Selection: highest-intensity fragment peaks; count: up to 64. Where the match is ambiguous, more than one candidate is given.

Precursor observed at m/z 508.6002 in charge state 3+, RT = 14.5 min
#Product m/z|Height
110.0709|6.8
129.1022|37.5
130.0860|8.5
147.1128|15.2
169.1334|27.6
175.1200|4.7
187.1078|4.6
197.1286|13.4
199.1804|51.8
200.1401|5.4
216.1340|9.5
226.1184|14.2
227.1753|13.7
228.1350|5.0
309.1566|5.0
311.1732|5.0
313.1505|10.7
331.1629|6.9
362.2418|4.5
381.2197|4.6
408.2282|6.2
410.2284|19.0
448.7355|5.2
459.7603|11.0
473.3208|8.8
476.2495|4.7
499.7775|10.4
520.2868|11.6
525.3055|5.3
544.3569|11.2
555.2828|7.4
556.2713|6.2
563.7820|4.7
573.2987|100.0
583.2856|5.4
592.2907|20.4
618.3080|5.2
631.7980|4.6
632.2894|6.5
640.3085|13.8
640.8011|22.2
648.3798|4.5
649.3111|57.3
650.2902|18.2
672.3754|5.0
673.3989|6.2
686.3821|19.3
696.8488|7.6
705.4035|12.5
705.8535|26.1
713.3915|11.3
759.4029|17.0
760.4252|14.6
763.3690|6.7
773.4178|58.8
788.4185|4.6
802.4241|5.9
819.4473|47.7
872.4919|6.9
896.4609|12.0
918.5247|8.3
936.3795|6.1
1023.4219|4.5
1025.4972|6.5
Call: LLNGTEHSFYSKK
ID confidence: near certain, 99%
Matched intensity: 38%
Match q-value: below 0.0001
Species: Akkermansia muciniphila
Observed mass: 1522.779 Da
Order not fixed by the main ion series: S11-K12
Ion assignments: H immonium 110.07, y1-H2O 129.10, y1-NH3 130.09, y1 147.11, a2 199.18, b2 227.18, y3 362.24, y7++ 448.74, y4 525.31, y9++ 563.78, y10-H2O++ 583.29, y10++ 592.29, y11-H2O++ 640.31, y11-NH3++ 640.80, y11++ 649.31, y5 672.38, y12-H2O++ 696.85, y12++ 705.85, y6 759.40, y7 896.46, y8 1025.50
Probably mixed in: GSVSLPNGTGK/2 at m/z 508.77, with b4 331.16, y5 476.25, y6 573.30, y7 686.38, y8 773.42

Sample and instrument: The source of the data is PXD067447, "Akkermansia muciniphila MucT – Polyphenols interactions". Source species: Akkermansia muciniphila ATCC BAA-835. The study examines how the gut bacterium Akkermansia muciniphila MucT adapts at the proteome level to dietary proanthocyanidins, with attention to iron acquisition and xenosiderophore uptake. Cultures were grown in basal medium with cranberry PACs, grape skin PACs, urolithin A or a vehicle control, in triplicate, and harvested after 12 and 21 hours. Experimental condition: strain: MucT (ATCC BAA-835); material: cells; medium: basal medium; treatment: vehicle control; time: 12 h. The sample was digested using trypsin. For these measurements the instrument was Orbitrap Exploris 480 and fragmentation was done by HCD.